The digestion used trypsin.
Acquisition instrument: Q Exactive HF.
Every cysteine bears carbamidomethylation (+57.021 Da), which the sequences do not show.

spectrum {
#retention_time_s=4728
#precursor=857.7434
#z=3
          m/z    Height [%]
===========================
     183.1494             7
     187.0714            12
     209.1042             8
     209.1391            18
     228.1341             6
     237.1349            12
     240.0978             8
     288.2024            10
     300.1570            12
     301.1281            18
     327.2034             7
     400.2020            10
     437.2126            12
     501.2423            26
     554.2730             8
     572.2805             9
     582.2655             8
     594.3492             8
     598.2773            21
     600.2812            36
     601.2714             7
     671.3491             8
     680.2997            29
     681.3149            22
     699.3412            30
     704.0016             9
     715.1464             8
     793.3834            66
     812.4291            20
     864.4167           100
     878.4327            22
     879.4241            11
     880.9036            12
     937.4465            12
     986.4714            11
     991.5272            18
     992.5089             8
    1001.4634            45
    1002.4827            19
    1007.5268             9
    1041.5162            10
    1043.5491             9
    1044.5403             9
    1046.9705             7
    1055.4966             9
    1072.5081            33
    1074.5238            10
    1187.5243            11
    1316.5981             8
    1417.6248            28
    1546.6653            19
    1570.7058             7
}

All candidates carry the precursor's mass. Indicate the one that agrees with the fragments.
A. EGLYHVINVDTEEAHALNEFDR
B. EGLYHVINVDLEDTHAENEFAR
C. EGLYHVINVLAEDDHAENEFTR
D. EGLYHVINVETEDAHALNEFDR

D, peptide EGLYHVINVETEDAHALNEFDR.

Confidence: 0.99
Identified fragments:
y3	437.2126
y5	680.2997
y6	793.3834
y7	864.4167
y8	1001.4634
y8^2	501.2423
y9	1072.5081
y10	1187.5243
y11	1316.5981
y12	1417.6248
y13	1546.6653
y17^2	986.4714
b2	187.0714
b3	300.1570
b5	600.2812
b6	699.3412
b7	812.4291
y9-NH3	1055.4966
b5-H2O	582.2655
b9-H2O	1007.5268
b16-H2O^2	880.9036
b17-H2O^2	937.4465
a5	572.2805
a6	671.3491
int(AH)	209.1042
int(HV-CO)	209.1391
int(IN)	228.1341
int(HV)	237.1349
int(YH)	301.1281
int(VIN)	327.2034